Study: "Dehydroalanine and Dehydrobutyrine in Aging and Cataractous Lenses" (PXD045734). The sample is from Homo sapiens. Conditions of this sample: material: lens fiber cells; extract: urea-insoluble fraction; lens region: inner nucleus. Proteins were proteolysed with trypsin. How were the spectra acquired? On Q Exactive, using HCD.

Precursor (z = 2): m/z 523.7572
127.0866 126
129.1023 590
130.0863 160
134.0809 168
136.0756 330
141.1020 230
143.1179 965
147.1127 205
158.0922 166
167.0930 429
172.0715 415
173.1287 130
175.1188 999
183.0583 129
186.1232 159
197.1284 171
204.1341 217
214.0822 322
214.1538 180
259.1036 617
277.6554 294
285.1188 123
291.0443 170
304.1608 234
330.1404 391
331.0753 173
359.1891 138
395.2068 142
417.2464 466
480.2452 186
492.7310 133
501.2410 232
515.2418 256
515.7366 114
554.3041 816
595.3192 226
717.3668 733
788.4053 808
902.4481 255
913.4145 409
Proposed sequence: GSNAYHIER
ID confidence: firm
Monoisotopic mass: 1045.4941 Da; Precursor error: +5.5 ppm; Intensity explained: 50%; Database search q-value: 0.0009; Protein: Beta-crystallin A3 (CRYBA1, P05813); Position in protein: 101-109; Protein's organism: Homo sapiens; Measured neutral mass: 1045.500 Da; Peptide ends: one end was not made by the enzyme; Residues the ladder does not order: G1-S2
Peaks accounted for:
136.0756,imm Y
158.0922,y(1)-NH3
175.1188,y(1)
259.1036,b(3)
277.6554,y(4)(2+)
304.1608,y(2)
330.1404,b(4)
359.1891,y(5)(2+)
417.2464,y(3)
515.2418,precursor-NH3(2+)
554.3041,y(4)
717.3668,y(5)
788.4053,y(6)
902.4481,y(7)